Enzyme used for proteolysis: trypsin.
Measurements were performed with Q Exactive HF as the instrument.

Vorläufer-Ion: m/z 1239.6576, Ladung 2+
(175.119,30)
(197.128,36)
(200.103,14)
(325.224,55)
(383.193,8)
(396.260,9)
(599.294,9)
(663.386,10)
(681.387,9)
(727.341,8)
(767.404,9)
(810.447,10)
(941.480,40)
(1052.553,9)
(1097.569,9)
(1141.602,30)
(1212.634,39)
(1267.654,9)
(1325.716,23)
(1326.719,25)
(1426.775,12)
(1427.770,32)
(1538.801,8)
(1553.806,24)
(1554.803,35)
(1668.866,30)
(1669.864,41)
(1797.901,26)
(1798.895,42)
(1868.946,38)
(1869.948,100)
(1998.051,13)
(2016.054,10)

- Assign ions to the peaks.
  * 175.119 = y1 +R
* 599.294 = y4 +NYF
* 727.341 = y5 +Q
* 941.480 = y7 +TL
* 1141.602 = y9 +TV
* 1212.634 = y10 +A
* 1325.716 = y11 +L
* 1426.775 = y12 +T
* 1554.803 = y13 +Q
* 1668.866 = y14 +N
* 1797.901 = y15 +E
* 1868.946 = y16 +A
* 383.193 = b4
* 681.387 = b7 +VKA
* 810.447 = b8 +E
* 1052.553 = b10 +NQ
* 663.386 = b7-H2O
* 197.128 = int VP
* 325.224 = int PVK
* 396.260 = int PVKA
* 1326.719 = y11 iso1
* 1669.864 = y14 iso1
* 1798.895 = y15 iso1

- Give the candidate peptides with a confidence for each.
  EGVPVKAENQTLATVTLQNYFR, probability 0.99